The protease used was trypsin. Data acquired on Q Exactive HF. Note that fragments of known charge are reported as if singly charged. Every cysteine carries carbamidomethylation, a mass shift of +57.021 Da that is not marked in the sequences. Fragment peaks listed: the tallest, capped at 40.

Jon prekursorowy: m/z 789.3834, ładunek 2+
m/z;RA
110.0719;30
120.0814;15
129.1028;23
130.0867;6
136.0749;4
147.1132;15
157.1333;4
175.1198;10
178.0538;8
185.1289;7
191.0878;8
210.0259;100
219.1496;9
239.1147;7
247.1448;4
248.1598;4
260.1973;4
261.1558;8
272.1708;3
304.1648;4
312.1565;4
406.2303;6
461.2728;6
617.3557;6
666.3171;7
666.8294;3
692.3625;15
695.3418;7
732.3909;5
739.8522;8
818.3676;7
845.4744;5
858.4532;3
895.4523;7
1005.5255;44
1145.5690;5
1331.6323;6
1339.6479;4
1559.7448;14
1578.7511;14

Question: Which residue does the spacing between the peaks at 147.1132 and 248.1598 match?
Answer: Observed difference: 101.0466. Matching residue: threonine (T). Residue mass: 101.0477.

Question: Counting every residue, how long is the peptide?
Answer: 15 amino acid residues.

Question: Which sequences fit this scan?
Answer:
  VFGTEADHMAISATK (98%)

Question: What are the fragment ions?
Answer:
y1 147.11
y2 248.16
y4 406.23
y8 858.45
y13 1331.63
y13(2+) 666.32
y14(2+) 739.85
b2 247.14
b3 304.16
y1-H2O 129.10
y1-NH3 130.09
a2 219.15
immonium H 110.07
immonium F 120.08

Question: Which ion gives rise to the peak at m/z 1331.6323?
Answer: At m/z 1331.6323: y13, corresponding to the last 13 residues (GTEADHMAISATK), charge 1+.

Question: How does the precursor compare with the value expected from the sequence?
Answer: m/z calculated: 789.3850. Resulting error: -2.1 ppm.

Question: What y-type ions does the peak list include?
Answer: y1, y2, y4, y8, y13 and y14.